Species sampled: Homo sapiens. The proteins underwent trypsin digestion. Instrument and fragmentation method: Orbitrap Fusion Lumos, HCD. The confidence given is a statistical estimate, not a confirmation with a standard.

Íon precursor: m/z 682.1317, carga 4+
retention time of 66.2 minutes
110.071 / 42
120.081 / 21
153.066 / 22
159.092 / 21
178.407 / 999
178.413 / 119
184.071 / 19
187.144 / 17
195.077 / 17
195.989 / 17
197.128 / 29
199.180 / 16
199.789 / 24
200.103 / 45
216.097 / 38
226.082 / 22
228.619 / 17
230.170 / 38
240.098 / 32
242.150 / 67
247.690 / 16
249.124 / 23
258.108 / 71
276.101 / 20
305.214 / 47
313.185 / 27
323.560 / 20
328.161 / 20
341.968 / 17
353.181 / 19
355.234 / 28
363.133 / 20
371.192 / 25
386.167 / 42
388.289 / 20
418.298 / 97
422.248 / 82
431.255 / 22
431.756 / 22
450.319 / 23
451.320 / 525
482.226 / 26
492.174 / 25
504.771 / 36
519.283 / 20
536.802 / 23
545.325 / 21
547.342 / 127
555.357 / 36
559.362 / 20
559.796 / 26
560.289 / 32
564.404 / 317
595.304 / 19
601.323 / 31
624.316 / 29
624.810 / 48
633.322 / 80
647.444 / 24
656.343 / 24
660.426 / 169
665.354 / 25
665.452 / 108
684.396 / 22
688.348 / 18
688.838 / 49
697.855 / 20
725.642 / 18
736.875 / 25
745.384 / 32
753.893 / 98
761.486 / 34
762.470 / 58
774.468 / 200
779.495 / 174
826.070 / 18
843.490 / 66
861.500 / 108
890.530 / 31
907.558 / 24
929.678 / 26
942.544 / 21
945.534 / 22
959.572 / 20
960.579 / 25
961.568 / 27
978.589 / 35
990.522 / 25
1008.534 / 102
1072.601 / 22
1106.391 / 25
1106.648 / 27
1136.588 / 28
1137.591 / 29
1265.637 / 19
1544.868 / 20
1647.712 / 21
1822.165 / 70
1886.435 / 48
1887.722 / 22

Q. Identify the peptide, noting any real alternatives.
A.
* [TMTpro]-LELNSM[Oxidation]QEQLIQAQNTLK[TMTpro]: firm

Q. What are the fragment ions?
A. y1 +K[TMTpro] 451.320, y2 +L 564.404, y3 +T 665.452, y4 +N 779.495, y5 +Q 907.558, y6 +A 978.589, y7 +Q 1106.648, b1 +[TMTpro]-L 418.298, b2 +E 547.342, b3 +L 660.426, b4 +N 774.468, b5 +S 861.500, b6 +M[Oxidation] 1008.534, b7 +Q 1136.588, b8 +E 1265.637, y3-18 647.444, y4-18 761.486, y4-17 762.470, y5-17 890.530, y6-18 960.579, y6-17 961.568, b5-18 843.490, b6-18 990.522, b7-64 1072.601, QA internal 200.103, NT internal 216.097, QE-18 internal 240.098, QL internal 242.150, QE internal 258.108, M[Oxidation]Q internal 276.101, IQA internal 313.185, QAQ internal 328.161, EQL-18 internal 353.181, QLI internal 355.234, SM[Oxidation]Q internal 363.133, EQL internal 371.192, QEQ internal 386.167, SM[Oxidation]QE internal 492.174, intact tag 305.214, b7 isotope 1137.591

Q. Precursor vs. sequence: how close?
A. Calculation gives m/z 682.1317, hence an error of 0.0 ppm.